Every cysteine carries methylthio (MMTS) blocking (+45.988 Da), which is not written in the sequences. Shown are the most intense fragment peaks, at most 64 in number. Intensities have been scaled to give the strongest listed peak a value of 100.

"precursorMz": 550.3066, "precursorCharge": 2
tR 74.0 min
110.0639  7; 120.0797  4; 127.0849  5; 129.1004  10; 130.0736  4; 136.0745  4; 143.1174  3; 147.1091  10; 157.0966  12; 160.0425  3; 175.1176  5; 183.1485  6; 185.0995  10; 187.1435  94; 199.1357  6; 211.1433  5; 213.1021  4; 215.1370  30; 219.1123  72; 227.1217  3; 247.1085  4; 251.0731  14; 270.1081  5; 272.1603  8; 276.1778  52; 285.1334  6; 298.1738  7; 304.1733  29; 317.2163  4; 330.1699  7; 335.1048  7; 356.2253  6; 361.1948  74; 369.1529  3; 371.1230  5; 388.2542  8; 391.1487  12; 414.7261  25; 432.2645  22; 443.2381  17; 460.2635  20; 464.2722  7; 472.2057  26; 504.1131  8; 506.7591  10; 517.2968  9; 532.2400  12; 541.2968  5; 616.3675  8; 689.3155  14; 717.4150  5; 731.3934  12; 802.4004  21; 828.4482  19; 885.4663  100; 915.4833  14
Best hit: TLGPDVEAGLK 90%
Modified residues: none
Formula: C48H82N12O17
Matched intensity: 39%
Backbone bonds with an ion: 7 of 10
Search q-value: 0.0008
From protein: Lipocln_cytosolic_FA-bd_dom domain-containing protein (HPBE_LOCUS12866, A0A183FWN1)
Species: Heligmosomoides polygyrus
Observed mass: 1098.599 Da
Residues the ladder does not order: T1-L2, G9-K11
Explained peaks: y1-H2O = 129.1004, a2 = 187.1435, b2 = 215.1370, int. GPD = 270.1081, b3 = 272.1603, y3 = 317.2163, y4 = 388.2542, y8²⁺ = 414.7261, y9²⁺ = 443.2381, y5 = 517.2968, precursor-H2O²⁺ = 541.2968, y6 = 616.3675, y7 = 731.3934, y8 = 828.4482, y9 = 885.4663

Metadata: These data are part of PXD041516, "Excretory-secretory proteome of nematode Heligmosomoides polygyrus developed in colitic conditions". Biological source: Heligmosomoides polygyrus bakeri. Experimental condition: material: excretory-secretory products; time: L4 stage (6 days post infection). Protein digestion was performed with trypsin. Which instrument? LTQ Orbitrap Elite.